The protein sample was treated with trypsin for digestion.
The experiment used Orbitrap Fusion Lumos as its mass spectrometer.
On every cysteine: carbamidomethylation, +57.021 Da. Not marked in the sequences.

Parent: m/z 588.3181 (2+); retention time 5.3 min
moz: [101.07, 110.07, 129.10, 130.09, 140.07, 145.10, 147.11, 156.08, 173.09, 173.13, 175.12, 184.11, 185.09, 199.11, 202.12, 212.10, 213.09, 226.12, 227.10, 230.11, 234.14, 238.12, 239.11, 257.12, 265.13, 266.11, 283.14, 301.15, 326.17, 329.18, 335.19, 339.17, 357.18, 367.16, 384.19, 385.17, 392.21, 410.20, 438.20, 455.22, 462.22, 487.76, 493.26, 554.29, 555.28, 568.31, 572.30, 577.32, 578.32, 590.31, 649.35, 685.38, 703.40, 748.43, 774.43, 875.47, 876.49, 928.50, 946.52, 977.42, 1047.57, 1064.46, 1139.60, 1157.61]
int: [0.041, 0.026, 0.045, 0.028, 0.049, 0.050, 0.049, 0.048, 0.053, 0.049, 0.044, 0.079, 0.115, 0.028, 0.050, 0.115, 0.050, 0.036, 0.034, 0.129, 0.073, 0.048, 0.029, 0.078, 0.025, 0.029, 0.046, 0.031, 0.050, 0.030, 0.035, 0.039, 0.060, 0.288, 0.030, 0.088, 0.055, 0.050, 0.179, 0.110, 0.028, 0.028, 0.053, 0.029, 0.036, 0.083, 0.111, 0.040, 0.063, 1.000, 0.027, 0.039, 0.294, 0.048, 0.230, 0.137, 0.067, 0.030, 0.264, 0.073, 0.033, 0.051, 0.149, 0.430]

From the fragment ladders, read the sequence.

The precursor sits at m/z 588.3181 with charge 2+, so the neutral mass is 1174.622 Da.

The y-ion series, read from the C-terminus, with a start of 19.018 (water plus a proton):
y1 147.11: +128.09 = K
y2 234.14: +87.03 = S
y3 335.19: +101.05 = T
y4 392.21: +57.02 = G
y5 493.26: +101.05 = T
y6 590.31: +97.05 = P
y7 703.40: +113.09 = L/I
y8 774.43: +71.03 = A
y9 875.47: +101.04 = T
y10 946.52: +71.05 = A
y11 1047.57: +101.05 = T
Whole peptide (MH+) minus the last y ion: 128.06 = Q

In the b series, reading runs from the N-terminus and begins at a proton (1.007):
b2 230.11: +229.10 = a gap, perhaps Q + T
b3 301.15: +71.04 = A

So the match is QTATALPTGTSK, and its mass works out to 1174.619 Da. The ladders do not distinguish L from I.

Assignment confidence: confident
Peak identities:
101.07 a1
129.10 y1-H2O
130.09 y1-NH3
145.10 internal TA-CO
147.11 y1
173.09 internal TA
199.11 internal PT
202.12 a2
212.10 b2-H2O
213.09 b2-NH3
230.11 b2
234.14 y2
283.14 b3-H2O
301.15 b3
335.19 y3
357.18 internal PTGT
384.19 b4-H2O
385.17 b4-NH3
392.21 y4
455.22 b5-H2O
493.26 y5
568.31 b6-H2O
572.30 y6-H2O
590.31 y6
685.38 y7-H2O
703.40 y7
774.43 y8
875.47 y9
928.50 y10-H2O
946.52 y10
1047.57 y11